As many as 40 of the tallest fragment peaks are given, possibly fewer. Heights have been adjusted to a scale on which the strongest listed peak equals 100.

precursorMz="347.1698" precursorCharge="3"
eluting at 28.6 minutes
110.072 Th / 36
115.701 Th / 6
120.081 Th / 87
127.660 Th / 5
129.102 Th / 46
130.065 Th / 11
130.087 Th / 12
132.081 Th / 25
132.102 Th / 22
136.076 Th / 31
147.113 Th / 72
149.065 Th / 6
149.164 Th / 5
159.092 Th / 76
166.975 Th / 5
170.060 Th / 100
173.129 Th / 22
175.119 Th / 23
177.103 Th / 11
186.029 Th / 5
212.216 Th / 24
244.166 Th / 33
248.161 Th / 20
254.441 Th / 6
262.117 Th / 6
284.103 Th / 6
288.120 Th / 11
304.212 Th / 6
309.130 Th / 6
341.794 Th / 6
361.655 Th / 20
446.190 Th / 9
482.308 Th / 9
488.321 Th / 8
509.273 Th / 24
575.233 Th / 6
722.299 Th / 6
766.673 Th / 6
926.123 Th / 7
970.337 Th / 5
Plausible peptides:
  GNHHEFVSL | fair
Measured neutral mass: 1038.488 Da
Identified fragments: imm. H 110.07 | imm. F 120.08 | y1 132.10 | b5++ 288.12 | b3 309.13 | b6++ 361.66 | b4 446.19 | b5 575.23 | b6 722.30

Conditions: Sample origin: Homo sapiens. Recorded for this sample: material: brain microvessels; extract: tryptic peptides (FASP). Protein cleavage by trypsin. Measured on Q Exactive HF (HCD).